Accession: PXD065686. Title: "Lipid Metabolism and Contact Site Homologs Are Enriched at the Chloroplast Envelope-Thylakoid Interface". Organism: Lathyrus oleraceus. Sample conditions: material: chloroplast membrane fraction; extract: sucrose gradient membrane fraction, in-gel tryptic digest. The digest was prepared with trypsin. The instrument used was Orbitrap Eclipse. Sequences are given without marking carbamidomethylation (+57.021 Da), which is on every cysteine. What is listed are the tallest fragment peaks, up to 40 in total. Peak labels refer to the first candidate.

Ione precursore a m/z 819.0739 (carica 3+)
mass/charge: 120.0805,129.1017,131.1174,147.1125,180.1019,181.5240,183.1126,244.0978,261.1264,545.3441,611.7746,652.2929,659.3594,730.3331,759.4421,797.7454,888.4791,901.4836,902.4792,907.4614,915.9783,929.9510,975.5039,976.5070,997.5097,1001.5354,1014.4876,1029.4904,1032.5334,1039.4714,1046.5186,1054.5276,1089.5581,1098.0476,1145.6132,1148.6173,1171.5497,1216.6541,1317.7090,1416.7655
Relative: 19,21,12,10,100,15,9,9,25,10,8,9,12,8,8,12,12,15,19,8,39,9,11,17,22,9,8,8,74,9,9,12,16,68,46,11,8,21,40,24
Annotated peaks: y1 +K 147.1125, y4 +RLE 545.3441, y6 +VD 759.4421, y7 +E 888.4791, y8 +S 975.5039, y9 +G 1032.5334, y10 +L 1145.6132, y11 +A 1216.6541, y12 +T 1317.7090, y12++ 659.3594, y13 +V 1416.7655, y17++ 915.9783, y18++ +Y 997.5097, y19++ +N 1054.5276, y20++ +S 1098.0476, y21++ +M(+15.99) 1171.5497, b2 +IM(+15.99) 261.1264, y1-H2O 129.1017, y17-NH3++ 907.4614, prec-CH4SO+++ 797.7454
Possible peptides:
#1 IM(+15.99)SNYGEEVVTALGSEVDRLEK (almost certain, 99%)
Mods: oxidation on M2 | Calculated mass: 2454.1948 Da | Precursor mass error: +2.1 ppm | Share of listed intensity explained: 60% | Bonds covered: 15 of 21 | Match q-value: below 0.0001 | Neutral mass: 2454.200 Da